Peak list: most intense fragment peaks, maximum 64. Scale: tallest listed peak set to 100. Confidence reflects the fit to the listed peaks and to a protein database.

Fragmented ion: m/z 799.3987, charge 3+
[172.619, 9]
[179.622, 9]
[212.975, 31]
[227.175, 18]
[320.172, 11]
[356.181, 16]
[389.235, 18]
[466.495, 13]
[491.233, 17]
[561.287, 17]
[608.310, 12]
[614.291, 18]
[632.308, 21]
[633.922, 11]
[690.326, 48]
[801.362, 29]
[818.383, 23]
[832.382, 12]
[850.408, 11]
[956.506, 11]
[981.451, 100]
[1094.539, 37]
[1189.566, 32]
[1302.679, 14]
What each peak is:
m/z 389.235: y(3)
m/z 561.287: y(5)
m/z 690.326: y(6)
m/z 818.383: y(7)
m/z 981.451: y(8)
m/z 491.233: y(8)^2
m/z 1094.539: y(9)
m/z 632.308: b(6)
m/z 1189.566: b(11)
m/z 1302.679: b(12)
m/z 801.362: y(7)-NH3
m/z 614.291: b(6)-H2O
m/z 227.175: int(IL)
Plausible peptides:
1. SGTTWVSEILDLIYQEGDLEK	very likely, 90%
Modified residues: none; Formula: C107H166N24O38; Theoretical neutral mass: 2395.1795 Da; Backbone bonds with an ion: 8 of 20; Protein: Sulfotransferase 1A1 (SULT1A1, P50227); Location: 49-69; Taxon: Bos taurus; Measured neutral mass: 2395.174 Da

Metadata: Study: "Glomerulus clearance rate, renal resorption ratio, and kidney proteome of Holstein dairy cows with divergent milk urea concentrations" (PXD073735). The biological source of the sample is Bos taurus. Experimental condition: strain: German Holstein; material: kidney cortex and medulla; medium: total mixed ration, 15% crude protein. Cleaved with trypsin. Source instrument: Q Exactive HF.